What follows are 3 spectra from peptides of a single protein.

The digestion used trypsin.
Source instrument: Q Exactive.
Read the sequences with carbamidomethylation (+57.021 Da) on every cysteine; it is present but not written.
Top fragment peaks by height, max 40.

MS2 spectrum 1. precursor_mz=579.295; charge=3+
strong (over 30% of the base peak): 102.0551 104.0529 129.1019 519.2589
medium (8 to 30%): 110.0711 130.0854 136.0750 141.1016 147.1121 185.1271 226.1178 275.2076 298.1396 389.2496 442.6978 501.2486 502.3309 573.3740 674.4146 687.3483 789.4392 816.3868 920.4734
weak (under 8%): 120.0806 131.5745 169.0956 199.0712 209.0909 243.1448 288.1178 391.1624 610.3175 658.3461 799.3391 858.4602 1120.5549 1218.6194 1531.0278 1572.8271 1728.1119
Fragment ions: 129.1019 -> y_1-H2O | 104.0529 -> M immonium | 519.2589 -> b_5 | 102.0551 -> E immonium | 816.3868 -> b_8 | 501.2486 -> b_5-H2O | 687.3483 -> b_7 | 130.0854 -> y_1-NH3 | 502.3309 -> y_4 | 147.1121 -> y_1 | 789.4392 -> y_7 | 141.1016 -> internal-PA-CO | 389.2496 -> y_3 | 573.3740 -> y_5 | 674.4146 -> y_6 | 920.4734 -> y_8 | 275.2076 -> y_2 | 298.1396 -> internal-PAE | 185.1271 -> internal-AL | 243.1448 -> internal-NK | 169.0956 -> internal-PA | 391.1624 -> internal-TGMT | 288.1178 -> internal-DTA | 1120.5549 -> y_10
Possible identities:
1) KTGMTPAEMDTALNKK: 99%

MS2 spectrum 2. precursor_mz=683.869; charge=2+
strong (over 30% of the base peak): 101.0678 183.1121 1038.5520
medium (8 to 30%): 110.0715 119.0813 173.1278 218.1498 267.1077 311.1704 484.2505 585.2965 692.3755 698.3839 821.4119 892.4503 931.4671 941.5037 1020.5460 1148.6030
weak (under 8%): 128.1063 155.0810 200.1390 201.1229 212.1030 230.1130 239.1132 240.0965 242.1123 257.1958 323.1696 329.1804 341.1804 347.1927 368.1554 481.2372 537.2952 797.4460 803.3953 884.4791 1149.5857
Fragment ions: 1038.5520 -> y_10 | 183.1121 -> b_2-H2O | 585.2965 -> y_5 | 1148.6030 -> y_11-H2O | 484.2505 -> y_4 | 698.3839 -> y_6 | 941.5037 -> y_9 | 311.1704 -> b_3-H2O | 218.1498 -> y_2 | 110.0715 -> H immonium | 267.1077 -> internal-HE | 173.1278 -> a_2 | 1020.5460 -> b_10 | 341.1804 -> y_6-NH3++ | 239.1132 -> internal-TH | 368.1554 -> internal-THE | 230.1130 -> internal-TQ | 1149.5857 -> b_11 | 201.1229 -> b_2 | 242.1123 -> internal-PGS | 155.0810 -> internal-PG | 200.1390 -> y_2-H2O | 212.1030 -> internal-TQ-H2O | 329.1804 -> b_3 | 347.1927 -> y_3 | 797.4460 -> y_7 | 884.4791 -> y_8 | 481.2372 -> internal-ITHE
Possible identities:
1) VTQPGSVITHEAK: 99%

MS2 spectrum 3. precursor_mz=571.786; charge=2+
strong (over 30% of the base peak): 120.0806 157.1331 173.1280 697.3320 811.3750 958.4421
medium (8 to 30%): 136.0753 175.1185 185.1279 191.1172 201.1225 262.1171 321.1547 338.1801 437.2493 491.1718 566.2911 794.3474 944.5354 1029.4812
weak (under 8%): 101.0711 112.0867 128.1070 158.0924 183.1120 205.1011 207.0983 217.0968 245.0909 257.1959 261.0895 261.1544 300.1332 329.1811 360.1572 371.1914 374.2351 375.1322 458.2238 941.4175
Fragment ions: 120.0806 -> F immonium | 958.4421 -> y_7 | 811.3750 -> y_6 | 157.1331 -> a_2 | 697.3320 -> y_5 | 1029.4812 -> y_8 | 566.2911 -> y_4 | 437.2493 -> y_3 | 175.1185 -> y_1 | 185.1279 -> b_2 | 262.1171 -> internal-FN | 794.3474 -> y_6-NH3 | 321.1547 -> y_2-NH3 | 338.1801 -> y_2 | 136.0753 -> Y immonium | 941.4175 -> y_7-NH3 | 375.1322 -> internal-NME | 158.0924 -> y_1-NH3 | 261.0895 -> internal-ME | 112.0867 -> R-NH3 immonium | 360.1572 -> internal-MEV
Possible identities:
1) LAFNMEVYR: 99%

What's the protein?
Acetate kinase (ackA, A0AA87TG05, Treponema medium).

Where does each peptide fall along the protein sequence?
VTQPGSVITHEAK (34-46), KTGMTPAEMDTALNKK (256-271), LAFNMEVYR (300-308).

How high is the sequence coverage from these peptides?
8% (38 of 449 residues).